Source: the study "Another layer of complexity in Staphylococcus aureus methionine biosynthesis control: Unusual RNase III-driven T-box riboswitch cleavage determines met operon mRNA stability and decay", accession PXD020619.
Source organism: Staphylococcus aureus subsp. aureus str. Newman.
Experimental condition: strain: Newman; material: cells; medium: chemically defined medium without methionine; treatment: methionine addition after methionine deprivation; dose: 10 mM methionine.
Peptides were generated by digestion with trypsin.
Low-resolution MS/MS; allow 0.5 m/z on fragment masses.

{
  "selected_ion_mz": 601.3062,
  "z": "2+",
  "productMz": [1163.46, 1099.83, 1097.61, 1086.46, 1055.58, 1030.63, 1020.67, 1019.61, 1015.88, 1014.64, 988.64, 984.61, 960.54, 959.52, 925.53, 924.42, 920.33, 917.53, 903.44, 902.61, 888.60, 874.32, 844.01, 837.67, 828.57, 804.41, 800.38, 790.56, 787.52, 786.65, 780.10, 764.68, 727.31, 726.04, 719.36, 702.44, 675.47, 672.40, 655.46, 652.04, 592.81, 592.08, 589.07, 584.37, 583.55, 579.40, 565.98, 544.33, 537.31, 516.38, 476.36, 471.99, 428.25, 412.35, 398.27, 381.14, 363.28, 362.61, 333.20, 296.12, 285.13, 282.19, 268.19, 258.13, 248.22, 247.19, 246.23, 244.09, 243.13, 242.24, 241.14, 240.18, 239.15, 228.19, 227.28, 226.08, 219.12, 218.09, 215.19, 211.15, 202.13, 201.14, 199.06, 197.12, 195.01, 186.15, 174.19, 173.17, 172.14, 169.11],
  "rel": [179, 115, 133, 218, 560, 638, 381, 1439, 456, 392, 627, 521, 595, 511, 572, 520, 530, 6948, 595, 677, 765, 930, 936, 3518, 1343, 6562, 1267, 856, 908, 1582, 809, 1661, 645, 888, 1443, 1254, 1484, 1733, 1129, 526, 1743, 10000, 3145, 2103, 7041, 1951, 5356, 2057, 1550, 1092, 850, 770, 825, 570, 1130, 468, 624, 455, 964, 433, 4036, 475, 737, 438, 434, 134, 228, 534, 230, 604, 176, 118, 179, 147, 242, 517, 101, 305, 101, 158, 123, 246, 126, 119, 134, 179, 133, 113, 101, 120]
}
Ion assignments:
- y2 +AK, 218.09
- y3 +D, 333.20
- y6 +NEV, 675.47
- y7 +E, 804.41
- y8 +I, 917.53
- y9 +L, 1030.63
- b2 +NG, 172.14
- b3 +L, 285.13
- b4 +I, 398.27
- b9, 984.61
- b10 +A, 1055.58
- y2-NH3, 201.14
- b3-NH3, 268.19
- b4-NH3, 381.14
- y5-NH3 or y10(2+), 544.33
- precursor-H2O(2+), 592.08
Top hit: NGLIENEVDAK - near certain, 99%
Modified residues: none
Monoisotopic mass: 1200.5986 Da
Precursor error: -0.7 ppm
Cleavages seen: 7 of 10
Protein: D-isomer specific 2-hydroxyacid dehydrogenase family protein (NWMN_1754, A0A0H3KDL7)
Residues: 303-313
Precursor neutral mass: 1200.598 Da